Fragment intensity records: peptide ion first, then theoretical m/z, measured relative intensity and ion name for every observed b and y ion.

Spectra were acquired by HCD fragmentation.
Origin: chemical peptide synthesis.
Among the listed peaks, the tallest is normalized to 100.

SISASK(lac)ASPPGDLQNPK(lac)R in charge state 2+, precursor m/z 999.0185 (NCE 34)
175.119 [6] (y1)
201.123 [8] (b2)
288.155 [11] (b3)
359.193 [11] (b4)
446.225 [7] (b5)
472.288 [13] (y3)
548.791 [3] (y9(2+))
586.331 [6] (y4)
597.317 [21] (y10(2+))
646.341 [1] (b6)
714.389 [3] (y5)
717.378 [1] (b7)
804.410 [1] (b8)
827.473 [19] (y6)
942.500 [2] (y7)
999.522 [8] (y8)
1096.575 [19] (y9)
1193.627 [100] (y10)
1280.659 [50] (y11)
1351.696 [31] (y12)
1551.812 [5] (y13)
1638.845 [4] (y14)

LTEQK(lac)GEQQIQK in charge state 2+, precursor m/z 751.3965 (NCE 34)
147.113 [18] (y1)
215.139 [21] (b2)
275.171 [23] (y2)
344.182 [3] (b3)
388.255 [21] (y3)
472.240 [8] (b4)
515.780 [4] (y8(2+))
516.314 [14] (y4)
579.809 [4] (y9(2+))
644.373 [16] (y5)
672.356 [6] (b5)
694.854 [1] (y11(2+))
729.378 [1] (b6)
773.415 [11] (y6)
830.437 [100] (y7)
858.420 [3] (b7)
986.479 [2] (b8)
1030.553 [49] (y8)
1114.537 [4] (b9)
1158.611 [11] (y9)
1287.654 [15] (y10)
1388.702 [3] (y11)

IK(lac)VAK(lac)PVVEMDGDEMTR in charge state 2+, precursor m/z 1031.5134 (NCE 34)
175.119 [8] (y1)
276.167 [1] (y2)
314.207 [58] (b2)
407.207 [4] (y3)
413.276 [27] (b3)
484.313 [12] (b4)
536.250 [17] (y4)
651.277 [1] (y5)
684.429 [5] (b5)
708.298 [31] (y6)
789.861 [1] (y13(2+))
823.325 [4] (y7)
954.366 [8] (y8)
1083.408 [8] (y9)
1182.477 [9] (y10)
1281.545 [5] (y11)
1378.598 [100] (y12)
1578.714 [9] (y13)
1649.751 [16] (y14)
1748.819 [9] (y15)

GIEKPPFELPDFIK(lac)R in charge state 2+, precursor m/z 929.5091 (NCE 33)
171.113 [13] (b2)
175.119 [7] (y1)
300.155 [4] (b3)
375.235 [2] (y2)
428.250 [1] (b4)
480.779 [1] (y7(2+))
488.319 [1] (y3)
525.303 [7] (b5)
635.388 [22] (y4)
667.361 [4] (y10(2+))
715.888 [73] (y11(2+))
750.414 [1] (y5)
779.935 [3] (y12(2+))
847.467 [28] (y6)
898.467 [1] (b8)
960.551 [15] (y7)
1011.551 [1] (b9)
1089.594 [9] (y8)
1223.631 [1] (b11)
1236.662 [9] (y9)
1333.715 [36] (y10)
1370.699 [3] (b12)
1430.768 [100] (y11)
1558.863 [2] (y12)

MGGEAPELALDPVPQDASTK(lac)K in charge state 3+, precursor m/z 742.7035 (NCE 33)
147.113 [5] (y1)
189.069 [2] (b2)
246.091 [2] (b3)
347.229 [5] (y2)
375.133 [4] (b4)
446.170 [7] (b5)
448.277 [5] (y3)
473.746 [66] (y8(2+))
535.309 [8] (y4)
543.223 [1] (b6)
571.806 [1] (y10(2+))
606.346 [10] (y5)
672.266 [12] (b7)
721.373 [26] (y6)
721.380 [26] (y13(2+))
785.350 [15] (b8)
849.431 [9] (y7)
856.387 [19] (b9)
946.484 [100] (y8)
969.471 [6] (b10)
1040.499 [3] (b20(2+))
1045.552 [3] (y9)
1084.498 [15] (b11)
1142.605 [17] (y10)
1257.632 [5] (y11)
1280.619 [2] (b13)
1370.716 [1] (y12)

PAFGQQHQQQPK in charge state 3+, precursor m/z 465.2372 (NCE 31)
147.113 [51] (y1)
169.097 [56] (b2)
244.166 [98] (y2)
316.166 [13] (b3)
372.224 [9] (y3)
373.187 [12] (b4)
383.204 [2] (y6(2+))
447.714 [21] (b8(2+))
500.283 [11] (y4)
511.744 [12] (b9(2+))
539.773 [30] (y9(2+))
613.307 [100] (y10(2+))
628.341 [31] (y5)
629.304 [3] (b6)
648.826 [54] (y11(2+))
765.400 [15] (y6)
766.363 [2] (b7)
893.459 [8] (y7)
1022.480 [2] (b9)

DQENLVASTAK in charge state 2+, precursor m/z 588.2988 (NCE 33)
147.113 [52] (y1)
218.150 [29] (y2)
244.093 [100] (b2)
319.198 [21] (y3)
373.135 [13] (b3)
406.230 [37] (y4)
477.267 [90] (y5)
487.178 [6] (b4)
530.785 [7] (y10(2+))
576.335 [93] (y6)
600.262 [15] (b5)
689.419 [28] (y7)
803.462 [63] (y8)
932.505 [87] (y9)

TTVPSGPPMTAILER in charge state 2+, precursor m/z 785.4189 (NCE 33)
175.119 [18] (y1)
203.103 [18] (b2)
304.162 [4] (y2)
399.224 [2] (b4)
417.246 [8] (y3)
465.758 [6] (y8(2+))
514.284 [53] (y9(2+))
530.330 [4] (y4)
542.795 [5] (y10(2+))
601.367 [8] (y5)
634.837 [54] (y12(2+))
684.371 [7] (y13(2+))
702.414 [14] (y6)
833.455 [13] (y7)
930.508 [48] (y8)
1027.560 [35] (y9)
1084.582 [44] (y10)
1153.592 [3] (b12)
1171.614 [44] (y11)
1268.667 [100] (y12)
1367.735 [2] (y13)

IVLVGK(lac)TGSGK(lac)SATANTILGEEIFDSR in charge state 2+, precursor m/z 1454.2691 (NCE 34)
175.119 [37] (y1)
213.160 [79] (b2)
262.151 [100] (y2)
326.244 [44] (b3)
377.178 [24] (y3)
524.246 [35] (y4)
766.373 [30] (y6)
952.437 [64] (y8)
1065.521 [69] (y9)
1393.696 [22] (y12)

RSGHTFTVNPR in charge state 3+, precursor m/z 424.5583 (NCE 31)
136.589 [1] (y2(2+))
175.119 [21] (y1)
193.611 [1] (y3(2+))
219.614 [51] (b4(2+))
243.145 [1] (y4(2+))
270.138 [55] (b5(2+))
272.172 [25] (y2)
301.162 [17] (b3)
343.672 [8] (b6(2+))
367.203 [3] (y6(2+))
386.215 [28] (y3)
394.196 [8] (b7(2+))
417.727 [1] (y7(2+))
438.221 [59] (b4)
443.730 [1] (b8(2+))
485.283 [44] (y4)
500.752 [2] (b9(2+))
539.268 [13] (b5)
549.278 [2] (b10(2+))
586.331 [100] (y5)
686.337 [3] (b6)
733.399 [51] (y6)
787.385 [1] (b7)
834.447 [12] (y7)
886.453 [1] (b8)
971.506 [1] (y8)
1000.496 [1] (b9)

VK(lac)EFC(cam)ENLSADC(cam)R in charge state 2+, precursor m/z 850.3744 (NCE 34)
175.119 [20] (y1)
300.192 [100] (b2)
429.234 [62] (b3)
576.303 [5] (b4)

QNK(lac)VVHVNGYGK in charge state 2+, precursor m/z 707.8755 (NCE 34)
147.113 [49] (y1)
204.134 [96] (y2)
243.109 [26] (b2)
367.198 [22] (y3)
387.698 [15] (y7(2+))
424.219 [41] (y4)
443.225 [53] (b3)
538.262 [91] (y5)
542.293 [20] (b4)
586.825 [9] (y10(2+))
637.330 [52] (y6)
774.389 [100] (y7)
877.489 [10] (b7)
972.526 [57] (y9)
1172.642 [27] (y10)
1268.638 [11] (b11)
1286.685 [9] (y11)